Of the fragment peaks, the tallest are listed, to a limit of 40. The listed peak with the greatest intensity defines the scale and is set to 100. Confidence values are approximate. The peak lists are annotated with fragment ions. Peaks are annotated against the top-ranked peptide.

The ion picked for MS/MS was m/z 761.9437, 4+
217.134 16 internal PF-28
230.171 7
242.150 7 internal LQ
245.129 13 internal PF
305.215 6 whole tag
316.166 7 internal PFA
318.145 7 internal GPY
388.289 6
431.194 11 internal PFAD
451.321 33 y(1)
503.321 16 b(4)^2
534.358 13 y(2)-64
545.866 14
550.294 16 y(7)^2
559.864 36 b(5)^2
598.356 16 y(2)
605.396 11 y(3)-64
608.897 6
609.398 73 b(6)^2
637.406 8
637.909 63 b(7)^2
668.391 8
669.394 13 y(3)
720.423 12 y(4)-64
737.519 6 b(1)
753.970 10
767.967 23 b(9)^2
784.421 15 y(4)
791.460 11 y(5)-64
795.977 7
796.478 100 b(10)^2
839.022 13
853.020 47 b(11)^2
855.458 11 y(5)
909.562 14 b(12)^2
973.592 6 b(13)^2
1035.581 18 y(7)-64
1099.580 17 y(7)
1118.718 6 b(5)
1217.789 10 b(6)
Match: (+304.21)-K(+304.21)GPNIVGPYGILQPFADAM(+15.99)K(+304.21)
Estimated probability: 99%
Precursor mass error: +3.5 ppm; Backbone bonds with an ion: 15 of 19; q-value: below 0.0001; Precursor neutral mass: 3043.746 Da

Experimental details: Sampled organism(s): Mus musculus. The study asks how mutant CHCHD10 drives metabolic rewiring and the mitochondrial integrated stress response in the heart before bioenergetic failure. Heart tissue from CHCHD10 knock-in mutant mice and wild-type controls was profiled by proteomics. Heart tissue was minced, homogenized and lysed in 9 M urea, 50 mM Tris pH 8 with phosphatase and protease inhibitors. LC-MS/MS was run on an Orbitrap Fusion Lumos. Experimental condition: material: heart. Proteins were proteolysed with trypsin. Tandem mass spectra were obtained on Orbitrap Fusion Lumos by means of HCD fragmentation.